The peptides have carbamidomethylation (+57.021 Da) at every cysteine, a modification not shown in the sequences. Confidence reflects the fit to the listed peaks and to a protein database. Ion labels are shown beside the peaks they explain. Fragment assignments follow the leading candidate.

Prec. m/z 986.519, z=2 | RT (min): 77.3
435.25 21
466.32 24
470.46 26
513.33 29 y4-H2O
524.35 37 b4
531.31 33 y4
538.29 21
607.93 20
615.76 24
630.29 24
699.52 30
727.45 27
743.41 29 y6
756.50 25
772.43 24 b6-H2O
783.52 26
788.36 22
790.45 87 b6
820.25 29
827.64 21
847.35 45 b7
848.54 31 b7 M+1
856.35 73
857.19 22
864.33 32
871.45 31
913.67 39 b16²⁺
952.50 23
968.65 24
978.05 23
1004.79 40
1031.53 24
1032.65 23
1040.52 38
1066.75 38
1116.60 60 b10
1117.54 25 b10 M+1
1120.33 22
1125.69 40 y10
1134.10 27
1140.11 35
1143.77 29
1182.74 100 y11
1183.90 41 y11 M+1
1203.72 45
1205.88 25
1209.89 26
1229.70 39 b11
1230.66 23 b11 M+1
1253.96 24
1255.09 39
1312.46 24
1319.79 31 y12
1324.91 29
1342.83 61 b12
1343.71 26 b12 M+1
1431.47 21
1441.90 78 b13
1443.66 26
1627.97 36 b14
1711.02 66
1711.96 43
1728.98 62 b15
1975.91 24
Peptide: (-17.03)-QLLWEHGGPDLLVWTPK
Confidence: near certain
Monoisotopic mass: 1971.0254 Da
Bonds covered: 11 of 16
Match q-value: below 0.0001
Measured neutral mass: 1971.023 Da

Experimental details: The sample comes from Cutibacterium granulosum DSM 20700. Enzyme: trypsin. Which instrument and fragmentation? Orbitrap Fusion Lumos and CID. Fragments were measured at unit resolution, so match them within 0.5 m/z.